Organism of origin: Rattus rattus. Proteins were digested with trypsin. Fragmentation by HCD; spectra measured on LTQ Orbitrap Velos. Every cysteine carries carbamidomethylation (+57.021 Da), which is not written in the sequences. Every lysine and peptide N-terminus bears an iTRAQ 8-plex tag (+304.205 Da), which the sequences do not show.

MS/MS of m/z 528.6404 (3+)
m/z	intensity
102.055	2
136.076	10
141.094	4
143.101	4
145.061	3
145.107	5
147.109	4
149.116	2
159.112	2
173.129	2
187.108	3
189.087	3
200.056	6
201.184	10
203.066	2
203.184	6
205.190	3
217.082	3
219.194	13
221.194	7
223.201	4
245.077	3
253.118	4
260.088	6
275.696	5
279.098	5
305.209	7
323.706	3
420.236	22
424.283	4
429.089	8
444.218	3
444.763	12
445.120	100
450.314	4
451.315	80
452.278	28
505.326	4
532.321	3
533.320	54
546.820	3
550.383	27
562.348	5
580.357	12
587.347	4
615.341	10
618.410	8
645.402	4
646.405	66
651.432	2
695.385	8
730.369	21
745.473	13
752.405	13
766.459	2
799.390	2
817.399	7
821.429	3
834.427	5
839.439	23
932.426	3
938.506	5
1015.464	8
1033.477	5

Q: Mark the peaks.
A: y1 +K (451.315), y2 +E (580.357), y3 +D (695.385), y4 +G (752.405), y5 +S (839.439), y6 +V (938.506), b1 +D (420.236), b2 +L (533.320), b3 +I (646.405), b4 +V (745.473), y2-H2O (562.348), y5-H2O (821.429), a2 (505.326), a3 (618.410), internal-SG (145.061), internal-VS-CO (159.112), internal-VS (187.108), internal-DE-CO (217.082), internal-DE (245.077), internal-SGD (260.088), imm. E (102.055), whole tag (305.209)

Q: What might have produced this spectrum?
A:
1) DLIVSGDEK | 99%

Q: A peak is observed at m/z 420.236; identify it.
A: Peak m/z 420.236 -> b1: the first residue (D), charge 1+.

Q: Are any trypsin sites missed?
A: No, none.

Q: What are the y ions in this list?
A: y1, y2, y3, y4, y5 and y6.